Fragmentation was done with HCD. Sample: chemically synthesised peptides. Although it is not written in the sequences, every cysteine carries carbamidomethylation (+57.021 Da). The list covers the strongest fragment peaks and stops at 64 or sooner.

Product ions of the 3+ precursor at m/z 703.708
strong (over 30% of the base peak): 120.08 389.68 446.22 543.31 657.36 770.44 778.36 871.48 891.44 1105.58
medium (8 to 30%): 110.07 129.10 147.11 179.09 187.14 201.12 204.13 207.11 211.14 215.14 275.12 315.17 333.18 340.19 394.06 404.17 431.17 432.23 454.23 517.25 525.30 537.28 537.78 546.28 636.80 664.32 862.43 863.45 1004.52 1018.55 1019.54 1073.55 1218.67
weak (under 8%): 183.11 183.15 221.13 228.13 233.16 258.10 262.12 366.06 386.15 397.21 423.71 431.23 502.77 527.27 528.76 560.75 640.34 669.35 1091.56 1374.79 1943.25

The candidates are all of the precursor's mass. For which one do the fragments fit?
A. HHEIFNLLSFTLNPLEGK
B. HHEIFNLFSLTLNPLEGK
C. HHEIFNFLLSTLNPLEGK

Option A. The matched b and y ions number 22 for A, 16 for B and 13 for C.

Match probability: 0.99
Labelled peaks:
778.36 b6
543.31 y5
891.44 b7
389.68 b6²⁺
446.22 b7²⁺
1105.58 y10
657.36 y6
120.08 imm(F)
871.48 y8
770.44 y7
517.25 b4
1018.55 y9
664.32 b5
204.13 y2
333.18 y3
863.45 a7
1004.52 b8
275.12 b2
537.78 b9-H2O²⁺+i
110.07 imm(H)
187.14 internal-TL-CO
546.28 b9²⁺
404.17 b3
537.28 b9-H2O²⁺
525.30 y5-H2O
1218.67 y11
211.14 internal-PL
1073.55 b9-H2O
201.12 internal-LS
454.23 internal-NPLE
215.14 internal-TL
129.10 y1-H2O
340.19 internal-PLE
147.11 y1
315.17 y3-H2O
397.21 internal-PLEG
1091.56 b9
183.11 internal-LS-H2O
262.12 internal-FN
502.77 b8²⁺
228.13 internal-NL
386.15 b3-H2O
183.15 internal-PL-CO
640.34 y6-NH3